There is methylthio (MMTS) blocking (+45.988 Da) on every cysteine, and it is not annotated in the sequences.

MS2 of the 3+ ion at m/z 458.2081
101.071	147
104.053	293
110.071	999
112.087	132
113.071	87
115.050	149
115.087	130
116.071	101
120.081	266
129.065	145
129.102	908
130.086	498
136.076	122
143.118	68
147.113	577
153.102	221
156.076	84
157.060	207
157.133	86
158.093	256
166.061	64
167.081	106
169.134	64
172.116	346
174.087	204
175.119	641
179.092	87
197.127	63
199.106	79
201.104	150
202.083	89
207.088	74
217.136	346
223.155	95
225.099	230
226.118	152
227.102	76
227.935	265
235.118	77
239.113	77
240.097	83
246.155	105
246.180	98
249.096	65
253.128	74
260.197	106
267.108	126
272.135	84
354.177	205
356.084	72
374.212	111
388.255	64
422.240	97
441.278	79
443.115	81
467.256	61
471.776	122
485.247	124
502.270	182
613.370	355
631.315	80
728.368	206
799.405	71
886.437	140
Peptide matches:
1. ICSHSAPEQQAR [99%]
Modifications: only the fixed ones
Chemical formula: C54H89N19O19S2
Theoretical neutral mass: 1371.6024 Da
Precursor mass error: +0.1 ppm
Explained intensity: 28%
Bonds covered: 8 of 11
Protein: Surfeit locus protein 6 (SURF6, O75683)
Residues: 18-29
Taxon: Homo sapiens
Neutral mass: 1371.602 Da
Peak identities: imm. Q (101.071), imm. H (110.071), imm. R-NH3 (112.087), y1-NH3 (158.093), y1 (175.119), y2 (246.155), y3 (374.212), y4-NH3 (485.247), y4 (502.270), y5 (631.315), y6 (728.368), y7 (799.405), y8 (886.437)

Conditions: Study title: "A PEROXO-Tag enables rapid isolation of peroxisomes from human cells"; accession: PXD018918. Organism of origin: Homo sapiens. Recorded for this sample: strain: HEK293T; material: whole-cell lysate; extract: none (whole-cell digest); pool: Control-PEROXO and HA-PEROXO cells combined, high pH fractionated. Digested with trypsin. The instrument used was Q Exactive HF-X.